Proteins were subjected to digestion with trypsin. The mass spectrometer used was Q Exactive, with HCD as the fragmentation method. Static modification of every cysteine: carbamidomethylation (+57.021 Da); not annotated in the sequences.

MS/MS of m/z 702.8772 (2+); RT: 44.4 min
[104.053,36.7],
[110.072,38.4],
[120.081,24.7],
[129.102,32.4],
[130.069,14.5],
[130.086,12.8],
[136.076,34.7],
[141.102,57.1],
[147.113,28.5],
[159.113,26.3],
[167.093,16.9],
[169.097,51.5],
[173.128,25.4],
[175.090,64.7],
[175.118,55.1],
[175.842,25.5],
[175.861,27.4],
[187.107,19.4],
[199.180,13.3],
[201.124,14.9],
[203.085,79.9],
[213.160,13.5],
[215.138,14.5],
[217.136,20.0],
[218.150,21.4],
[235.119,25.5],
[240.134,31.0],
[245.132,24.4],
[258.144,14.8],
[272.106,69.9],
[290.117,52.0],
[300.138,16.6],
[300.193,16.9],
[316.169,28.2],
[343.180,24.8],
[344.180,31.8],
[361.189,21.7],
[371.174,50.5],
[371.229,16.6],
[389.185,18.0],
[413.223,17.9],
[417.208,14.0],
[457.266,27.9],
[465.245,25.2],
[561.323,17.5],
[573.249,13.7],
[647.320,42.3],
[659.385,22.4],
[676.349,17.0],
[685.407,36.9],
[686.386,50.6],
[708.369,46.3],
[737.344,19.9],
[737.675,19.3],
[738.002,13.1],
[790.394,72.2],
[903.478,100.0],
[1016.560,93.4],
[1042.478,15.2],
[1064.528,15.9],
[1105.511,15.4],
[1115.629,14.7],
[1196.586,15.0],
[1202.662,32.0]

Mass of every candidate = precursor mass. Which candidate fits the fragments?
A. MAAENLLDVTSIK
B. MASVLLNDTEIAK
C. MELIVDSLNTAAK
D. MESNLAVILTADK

The answer is MASVLLNDTEIAK, option B. The counts of b and y ions that match are 3 for A, 12 for B, 2 for C and 1 for D.

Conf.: near certain
Fragment annotation: 104.053 imm M; 129.102 y1-H2O; 130.086 y1-NH3; 147.113 y1; 159.113 SV-CO internal; 169.097 SV-H2O internal; 175.090 a2; 187.107 SV internal; 201.124 y2-NH3; 203.085 b2; 213.160 VL internal; 218.150 y2; 240.134 ASV-H2O internal; 258.144 ASV internal; 272.106 b3-H2O; 290.117 b3; 300.193 SVL internal; 344.180 TEI internal; 361.189 a4; 371.174 b4-H2O; 371.229 ASVL internal; 389.185 b4; 561.323 y5; 676.349 y6; 790.394 y7; 903.478 y8; 1016.560 y9; 1115.629 y10; 1202.662 y11